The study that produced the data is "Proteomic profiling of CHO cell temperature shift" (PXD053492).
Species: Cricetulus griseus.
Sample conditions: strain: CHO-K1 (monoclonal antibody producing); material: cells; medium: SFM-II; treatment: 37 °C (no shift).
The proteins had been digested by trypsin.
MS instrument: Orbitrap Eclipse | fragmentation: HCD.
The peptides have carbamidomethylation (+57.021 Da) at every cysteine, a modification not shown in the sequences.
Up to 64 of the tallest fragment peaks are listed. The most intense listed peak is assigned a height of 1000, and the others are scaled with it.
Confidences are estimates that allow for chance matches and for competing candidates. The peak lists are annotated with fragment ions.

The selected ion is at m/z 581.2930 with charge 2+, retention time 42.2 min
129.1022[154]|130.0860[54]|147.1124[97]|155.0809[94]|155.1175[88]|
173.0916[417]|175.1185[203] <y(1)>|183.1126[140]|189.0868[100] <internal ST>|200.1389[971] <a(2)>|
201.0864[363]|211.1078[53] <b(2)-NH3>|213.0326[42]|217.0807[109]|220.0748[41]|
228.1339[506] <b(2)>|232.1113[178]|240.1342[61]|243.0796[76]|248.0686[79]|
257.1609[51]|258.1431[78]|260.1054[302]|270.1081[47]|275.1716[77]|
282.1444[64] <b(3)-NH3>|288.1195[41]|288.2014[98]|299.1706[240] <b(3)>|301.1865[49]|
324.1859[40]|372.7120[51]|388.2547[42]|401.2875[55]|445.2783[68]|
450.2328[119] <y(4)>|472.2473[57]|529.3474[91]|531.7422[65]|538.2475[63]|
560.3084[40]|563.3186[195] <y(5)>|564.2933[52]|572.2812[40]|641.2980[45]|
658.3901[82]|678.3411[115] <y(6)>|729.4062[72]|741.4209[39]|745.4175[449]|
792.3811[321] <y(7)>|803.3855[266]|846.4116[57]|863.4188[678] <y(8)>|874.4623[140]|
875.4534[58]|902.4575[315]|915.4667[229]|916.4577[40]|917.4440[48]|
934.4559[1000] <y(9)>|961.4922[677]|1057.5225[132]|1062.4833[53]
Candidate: NLAANDLSTSR
How sure: 0.99
Lower-ranked matches: -
PTMs: none
Elemental formula: C46H80N16O19
Theoretical neutral mass: 1160.5786 Da
Matched intensity: 43%
Cleavages seen: 7 of 10
Source protein: 5-cytosine rRNA methyltransferase NSUN4 (Nsun4, G3GYM9)
Residues: 196-206
Precursor neutral mass: 1160.571 Da
Probable co-eluting peptide: AESESEQLIR/2 at m/z 581.29, with 201.0864 b(2), 288.1195 b(3), 288.2014 y(2), 401.2875 y(3), 529.3474 y(4), 658.3901 y(5), 745.4175 y(6), 874.4623 y(7), 961.4922 y(8)